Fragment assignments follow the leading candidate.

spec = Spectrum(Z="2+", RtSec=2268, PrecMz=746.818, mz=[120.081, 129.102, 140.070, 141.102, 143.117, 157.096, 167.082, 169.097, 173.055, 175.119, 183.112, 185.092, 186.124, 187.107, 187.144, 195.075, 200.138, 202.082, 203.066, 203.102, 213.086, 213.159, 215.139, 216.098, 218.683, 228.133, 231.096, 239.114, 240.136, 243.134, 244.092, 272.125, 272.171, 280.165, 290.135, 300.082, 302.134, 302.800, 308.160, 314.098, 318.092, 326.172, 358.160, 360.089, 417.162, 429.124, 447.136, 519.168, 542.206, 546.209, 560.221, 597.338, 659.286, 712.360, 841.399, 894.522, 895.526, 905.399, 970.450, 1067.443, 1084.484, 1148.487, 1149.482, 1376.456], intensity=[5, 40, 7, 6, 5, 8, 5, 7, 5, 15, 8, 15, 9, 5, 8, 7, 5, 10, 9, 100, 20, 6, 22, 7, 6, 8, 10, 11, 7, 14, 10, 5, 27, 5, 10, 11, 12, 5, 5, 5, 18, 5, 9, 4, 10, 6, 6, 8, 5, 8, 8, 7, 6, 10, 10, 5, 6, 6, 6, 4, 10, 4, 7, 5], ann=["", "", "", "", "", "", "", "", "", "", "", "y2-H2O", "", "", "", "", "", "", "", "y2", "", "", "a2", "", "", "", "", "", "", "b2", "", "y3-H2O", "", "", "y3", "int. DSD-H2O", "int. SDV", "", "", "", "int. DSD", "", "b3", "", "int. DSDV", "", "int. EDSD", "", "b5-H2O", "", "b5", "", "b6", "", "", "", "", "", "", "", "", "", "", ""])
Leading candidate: LEDSDVIDDSNSPS
Match confidence: probable, 90%
Molecular formula: C59H93N15O30
Calculated monoisotopic mass: 1491.6213 Da
Bond coverage: 6 of 13
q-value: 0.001
Termini: one end was not made by the enzyme

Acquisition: Sample details: material: conidial surface peptides (trypsin shaving); medium: potato dextrose agar. Digestion of the proteins employed trypsin. The instrument was Q Exactive HF.